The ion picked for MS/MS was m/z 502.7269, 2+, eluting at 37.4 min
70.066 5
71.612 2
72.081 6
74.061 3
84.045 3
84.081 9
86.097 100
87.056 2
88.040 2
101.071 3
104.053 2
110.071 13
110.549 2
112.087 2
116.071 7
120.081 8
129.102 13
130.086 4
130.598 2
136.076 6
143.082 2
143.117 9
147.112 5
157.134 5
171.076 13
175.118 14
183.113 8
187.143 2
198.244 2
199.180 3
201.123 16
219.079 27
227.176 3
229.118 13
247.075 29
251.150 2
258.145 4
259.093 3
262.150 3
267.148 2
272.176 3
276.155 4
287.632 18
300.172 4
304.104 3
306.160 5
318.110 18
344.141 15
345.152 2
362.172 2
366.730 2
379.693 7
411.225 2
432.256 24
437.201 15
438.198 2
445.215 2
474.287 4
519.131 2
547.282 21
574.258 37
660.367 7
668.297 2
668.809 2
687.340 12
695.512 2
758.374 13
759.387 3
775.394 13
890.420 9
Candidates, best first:
  DMAIHMMR (confidence 99%)
Molecular formula: C40H69N13O11S3; Monoisotopic mass: 1003.4402 Da; Precursor error: -0.9 ppm; Intensity explained: 52%; Bond coverage: 7 of 7; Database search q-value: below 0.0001; Source protein: carbamoyl-phosphate synthase (ammonia) (carB, A0ABU7IV94)
Interpreted peaks: 175.12 = y1, 306.16 = y2, 437.20 = y3, 574.26 = y4, 287.63 = y4++, 687.34 = y5, 758.37 = y6, 379.69 = y6++, 445.22 = y7++, 247.08 = b2, 318.11 = b3, 88.04 = a1, 219.08 = a2, 251.15 = IH internal, 86.10 = L/I immonium, 104.05 = M immonium, 110.07 = H immonium, 112.09 = R-NH3 immonium
Likely co-fragmented peptide: IDDIDGISR (2+, m/z 502.26): 229.12 = b2, 262.15 = y2, 432.26 = y4, 547.28 = y5, 660.37 = y6, 775.39 = y7, 890.42 = y8

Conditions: The biological material was derived from Maribacter sp. MAR_2009_72. Recorded for this sample: strain: MAR_2009_72 (DSM 29384); material: cells; medium: HaHa_100V with 0.3 g/L casamino acids; treatment: galactose; dose: 2 g/L; time: harvest at OD600 0.25. The protease here was trypsin. Acquired on Q Exactive HF with HCD.